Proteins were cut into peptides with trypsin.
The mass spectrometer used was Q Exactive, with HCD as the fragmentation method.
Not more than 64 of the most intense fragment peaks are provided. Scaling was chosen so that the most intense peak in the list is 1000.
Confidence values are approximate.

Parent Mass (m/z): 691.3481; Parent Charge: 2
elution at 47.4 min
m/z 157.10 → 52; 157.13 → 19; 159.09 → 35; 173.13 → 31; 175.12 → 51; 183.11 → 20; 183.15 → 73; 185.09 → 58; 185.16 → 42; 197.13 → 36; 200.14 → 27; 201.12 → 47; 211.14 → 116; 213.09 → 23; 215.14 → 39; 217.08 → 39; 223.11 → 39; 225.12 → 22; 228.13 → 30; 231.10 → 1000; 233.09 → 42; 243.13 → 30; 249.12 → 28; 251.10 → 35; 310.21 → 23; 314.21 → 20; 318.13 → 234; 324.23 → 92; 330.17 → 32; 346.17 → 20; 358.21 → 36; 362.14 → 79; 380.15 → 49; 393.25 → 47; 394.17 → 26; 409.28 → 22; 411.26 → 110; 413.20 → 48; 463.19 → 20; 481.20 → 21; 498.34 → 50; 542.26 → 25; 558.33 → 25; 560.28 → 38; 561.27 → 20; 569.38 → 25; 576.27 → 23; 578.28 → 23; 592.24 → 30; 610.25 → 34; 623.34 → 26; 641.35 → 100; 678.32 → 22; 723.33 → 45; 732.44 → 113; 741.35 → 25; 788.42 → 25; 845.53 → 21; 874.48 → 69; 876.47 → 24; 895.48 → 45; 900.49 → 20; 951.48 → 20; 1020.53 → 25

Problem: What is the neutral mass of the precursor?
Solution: The expression (m/z − 1.00728) × 2 evaluates to 1380.682 Da.

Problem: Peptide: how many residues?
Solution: The peptide is 12 residues long.

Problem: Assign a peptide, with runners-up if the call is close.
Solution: YSEITFPILSPD
Certainty: confident, 99%
Runners-up: nothing close

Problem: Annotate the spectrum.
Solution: int SP-CO at 157.10; int LS-CO at 173.13; int LS-H2O at 183.11; int PI-CO at 183.15; int SP at 185.09; int IT-H2O at 197.13; int LS at 201.12; int PI at 211.14; y(2)-H2O at 213.09; int IT at 215.14; int SE at 217.08; a(2) at 223.11; int EI-H2O at 225.12; y(2) at 231.10; b(2)-H2O at 233.09; int EI at 243.13; int TF at 249.12; b(2) at 251.10; int ILS at 314.21; y(3) at 318.13; int PIL at 324.23; int SEI at 330.17; int TFP at 346.17; int FPI at 358.21; b(3)-H2O at 362.14; b(3) at 380.15; int PILS at 411.26; y(4)-H2O at 413.20; b(5)-H2O at 576.27; y(6)-H2O at 623.34; y(6) at 641.35; b(6)-H2O at 723.33; b(6) at 741.35; y(7) at 788.42; b(8) at 951.48

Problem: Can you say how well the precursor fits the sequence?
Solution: The m/z should be 691.3479 in theory, so the error is +0.3 ppm.